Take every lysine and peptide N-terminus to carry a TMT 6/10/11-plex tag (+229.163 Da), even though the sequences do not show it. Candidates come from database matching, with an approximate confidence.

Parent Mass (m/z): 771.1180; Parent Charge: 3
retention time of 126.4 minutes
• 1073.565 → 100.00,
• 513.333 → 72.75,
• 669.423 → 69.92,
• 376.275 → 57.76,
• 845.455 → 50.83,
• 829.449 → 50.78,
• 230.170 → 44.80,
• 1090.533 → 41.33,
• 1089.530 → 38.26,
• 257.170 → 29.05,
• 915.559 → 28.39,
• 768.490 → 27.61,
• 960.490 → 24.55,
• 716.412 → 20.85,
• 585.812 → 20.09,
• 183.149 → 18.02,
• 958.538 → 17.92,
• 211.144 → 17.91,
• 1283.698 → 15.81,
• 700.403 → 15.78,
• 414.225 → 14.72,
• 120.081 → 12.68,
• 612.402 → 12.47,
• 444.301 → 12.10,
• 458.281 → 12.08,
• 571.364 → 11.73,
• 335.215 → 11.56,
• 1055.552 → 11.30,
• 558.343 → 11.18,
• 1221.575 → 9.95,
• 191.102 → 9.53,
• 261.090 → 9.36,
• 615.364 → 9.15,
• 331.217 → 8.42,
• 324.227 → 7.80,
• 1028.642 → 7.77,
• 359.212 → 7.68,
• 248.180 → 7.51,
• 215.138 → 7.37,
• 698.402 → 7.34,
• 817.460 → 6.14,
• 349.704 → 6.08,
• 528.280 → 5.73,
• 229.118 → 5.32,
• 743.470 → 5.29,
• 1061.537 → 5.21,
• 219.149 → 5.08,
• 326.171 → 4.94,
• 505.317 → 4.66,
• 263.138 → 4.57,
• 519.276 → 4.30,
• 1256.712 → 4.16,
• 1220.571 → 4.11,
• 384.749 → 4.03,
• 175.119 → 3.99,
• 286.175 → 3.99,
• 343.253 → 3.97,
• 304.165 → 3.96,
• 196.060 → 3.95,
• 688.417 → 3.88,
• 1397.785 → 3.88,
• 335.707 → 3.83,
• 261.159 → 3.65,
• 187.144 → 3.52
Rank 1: TLNGTELDPLIFVGVHK [0.99]
PTMs: only the fixed ones; Monoisotopic mass: 2310.3353 Da; Precursor mass error: -1.4 ppm; Order not fixed by the main ion series: none
Ion assignments: 120.081 is Imm-F, 183.149 is PL-CO internal, 211.144 is PL internal, 229.118 is LD internal, 230.170 is cleaved tag, 257.170 is y(2)++, 261.159 is IF internal, 304.165 is FVG internal, 324.227 is PLI internal, 326.171 is LDP internal, 331.217 is b(1), 335.215 is y(4)++, 376.275 is y(1), 384.749 is y(5)++, 444.301 is b(2), 458.281 is y(6)++, 513.333 is y(2), 558.343 is b(3), 571.364 is y(8)++, 612.402 is y(3), 615.364 is b(4), 669.423 is y(4), 688.417 is a(5), 698.402 is b(5)-H2O, 716.412 is b(5), 768.490 is y(5), 817.460 is a(6), 845.455 is b(6), 915.559 is y(6), 958.538 is b(7), 1028.642 is y(7), 1055.552 is b(8)-H2O, 1073.565 is b(8), 1283.698 is b(10)

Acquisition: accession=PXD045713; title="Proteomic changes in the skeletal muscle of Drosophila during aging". The sample was prepared from Drosophila melanogaster. Sample conditions: run type: fraction series; strain: w1118; material: thorax (skeletal muscle), male; mixed conditions: age 1 week and 8 weeks; fraction: 3. Peptides were produced with trypsin as the protease. Precursors were fragmented using HCD; instrument: Orbitrap Fusion.